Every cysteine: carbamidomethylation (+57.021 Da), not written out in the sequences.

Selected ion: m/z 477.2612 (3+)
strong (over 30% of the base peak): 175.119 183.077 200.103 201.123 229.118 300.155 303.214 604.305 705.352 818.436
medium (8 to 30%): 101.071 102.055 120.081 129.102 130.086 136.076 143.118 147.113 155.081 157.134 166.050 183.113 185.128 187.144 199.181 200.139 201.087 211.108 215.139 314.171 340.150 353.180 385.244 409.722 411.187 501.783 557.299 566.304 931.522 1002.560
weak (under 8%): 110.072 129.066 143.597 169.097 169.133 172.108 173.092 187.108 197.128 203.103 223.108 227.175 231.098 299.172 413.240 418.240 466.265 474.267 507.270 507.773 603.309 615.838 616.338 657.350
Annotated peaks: y1 175.119, y2 303.214, y3 418.240, y5 604.305, y6 705.352, y6^2 353.180, y7 818.436, y7^2 409.722, y8 931.522, y8^2 466.265, y9 1002.560, y9^2 501.783, y10^2 566.304, y11^2 615.838, b2 200.103, b3 299.172, y2-NH3^2 143.597, y10-H2O^2 557.299, b2-NH3 183.077, b4-NH3 411.187, a2 172.108, int(AI-CO) 157.134, int(EA-CO) 173.092, int(AI) 185.128, int(LT-CO) 187.144, int(LT-H2O) 197.128, int(IL-CO) 199.181, int(EA) 201.087, int(VE-CO) 201.123, int(VE-H2O) 211.108, int(LT) 215.139, int(IL) 227.175, int(VE) 229.118, int(VEA) 300.155, int(EAI) 314.171, int(ILTG) 385.244, int(VEAI) 413.240, Imm-Q 101.071, Imm-E 102.055, y11^2 isotope 616.338
Call: AQVEAILTGEDKR
Conf.: near certain
Also possible: none in contention
Modifications: none
Calculated mass: 1428.7573 Da
Protein: Phospho-2-dehydro-3-deoxyheptonate aldolase (aroH, B6EN02)
Measured neutral mass: 1428.762 Da
Order not fixed by the main ion series: A1-Q2, G9-E10

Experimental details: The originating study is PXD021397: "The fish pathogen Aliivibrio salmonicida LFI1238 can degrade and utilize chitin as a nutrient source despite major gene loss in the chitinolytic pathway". Taxon: Aliivibrio salmonicida LFI1238. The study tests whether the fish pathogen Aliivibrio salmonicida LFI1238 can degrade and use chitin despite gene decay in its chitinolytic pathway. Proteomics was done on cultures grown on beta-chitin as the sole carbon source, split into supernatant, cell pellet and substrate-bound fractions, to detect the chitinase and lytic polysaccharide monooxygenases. Recorded for this sample: strain: LFI1238; medium: minimal medium with 1% beta-chitin as sole carbon source; time: mid-exponential phase. Protein digestion was performed with trypsin. The instrument was Q Exactive, and the fragmentation method was HCD.